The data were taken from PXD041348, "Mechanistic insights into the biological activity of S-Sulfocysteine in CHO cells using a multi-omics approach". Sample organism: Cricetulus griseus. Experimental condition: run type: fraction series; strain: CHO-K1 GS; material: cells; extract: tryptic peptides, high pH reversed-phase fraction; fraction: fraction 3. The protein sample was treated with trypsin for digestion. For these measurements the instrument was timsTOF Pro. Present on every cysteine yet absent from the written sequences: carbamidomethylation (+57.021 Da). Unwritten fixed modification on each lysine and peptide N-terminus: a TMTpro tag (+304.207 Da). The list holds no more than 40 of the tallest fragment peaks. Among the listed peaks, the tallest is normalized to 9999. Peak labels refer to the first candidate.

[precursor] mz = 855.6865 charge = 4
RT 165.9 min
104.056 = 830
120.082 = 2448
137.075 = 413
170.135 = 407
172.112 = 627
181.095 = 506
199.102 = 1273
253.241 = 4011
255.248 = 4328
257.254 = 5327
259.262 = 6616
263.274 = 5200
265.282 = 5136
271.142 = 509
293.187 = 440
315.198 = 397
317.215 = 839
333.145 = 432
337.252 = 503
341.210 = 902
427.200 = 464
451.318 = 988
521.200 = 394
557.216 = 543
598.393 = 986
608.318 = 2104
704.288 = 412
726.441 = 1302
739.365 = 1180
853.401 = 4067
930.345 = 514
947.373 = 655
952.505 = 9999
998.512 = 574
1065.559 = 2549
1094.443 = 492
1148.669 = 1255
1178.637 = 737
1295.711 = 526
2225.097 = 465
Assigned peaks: 451.318 [y1 +K], 598.393 [y2 +F], 726.441 [y3 +Q], 1148.669 [y7], 1295.711 [y8 +F], 608.318 [b3 +SSE], 739.365 [b4 +M], 853.401 [b5 +N], 1065.559 [b7 +VL], 1178.637 [b8 +I], 2225.097 [y17-NH3], 557.216 [internal PTEGGD], 120.082 [F immonium]
Peptide call: SSEMNVLIPTEGGDFNEFPVPEQFK (0.90)
Mods: only the fixed ones; Formula: C142[13C]14H237N31[15N]4O48S; Calculated monoisotopic mass: 3418.7252 Da; Precursor error: -2.4 ppm; Taxon: Cricetulus griseus